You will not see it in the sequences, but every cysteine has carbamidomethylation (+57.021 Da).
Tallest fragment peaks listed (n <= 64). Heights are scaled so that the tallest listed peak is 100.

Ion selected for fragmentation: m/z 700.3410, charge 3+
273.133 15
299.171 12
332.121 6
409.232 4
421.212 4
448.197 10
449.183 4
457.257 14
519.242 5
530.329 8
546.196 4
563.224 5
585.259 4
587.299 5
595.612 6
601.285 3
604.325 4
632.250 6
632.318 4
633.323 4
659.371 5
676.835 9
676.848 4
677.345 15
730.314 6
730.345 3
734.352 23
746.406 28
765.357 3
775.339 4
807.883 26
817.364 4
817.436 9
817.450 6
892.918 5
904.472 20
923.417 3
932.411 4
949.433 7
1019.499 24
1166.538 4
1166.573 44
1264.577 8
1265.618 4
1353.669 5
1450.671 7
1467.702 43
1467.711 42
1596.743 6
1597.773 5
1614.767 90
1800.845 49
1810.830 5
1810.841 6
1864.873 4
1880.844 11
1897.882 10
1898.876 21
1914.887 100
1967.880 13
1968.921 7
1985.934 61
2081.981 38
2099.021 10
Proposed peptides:
#1 IANWFDSVFDSASESKAPK (high, 99%)
PTMs: none; Formula: C95H139N23O31; Monoisotopic mass: 2098.0007 Da; Mass error: +0.2 ppm; Taxon: Chryseobacterium nematophagum; Residues whose order the peaks leave open: S15-K16, A17-K19
What each peak is: y5 (530.329); y6 (659.371); y7 (746.406); y8 (817.436); y9 (904.472); y10 (1019.499); y11 (1166.573); y12++ (633.323); y13++ (676.835); y14 (1467.702); y14++ (734.352); y15 (1614.767); y15++ (807.883); y16 (1800.845); y17 (1914.887); y18 (1985.934); b3 (299.171); b5 (632.318); b16++ (892.918); y14-NH3 (1450.671); y15-H2O (1596.743); y17-NH3 (1897.882); y17-NH3++ (949.433); y18-NH3 (1968.921); b6-NH3 (730.314); b11-H2O (1264.577); a5 (604.325); precursor (2099.021); int. NWF (448.197); int. WFD (449.183); int. NWFD (563.224); y17-NH3 isotope (1898.876)

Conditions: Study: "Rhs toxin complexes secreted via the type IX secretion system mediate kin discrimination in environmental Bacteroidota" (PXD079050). The sample comes from Chryseobacterium nematophagum. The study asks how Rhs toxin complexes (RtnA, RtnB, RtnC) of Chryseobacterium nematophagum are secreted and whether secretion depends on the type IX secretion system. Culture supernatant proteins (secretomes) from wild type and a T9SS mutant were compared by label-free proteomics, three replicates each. Sample details: material: culture supernatant (secreted proteins); genotype: wild type; time: overnight culture; extract: TCA precipitation. The proteins underwent trypsin digestion. Note that the instrument was timsTOF HT.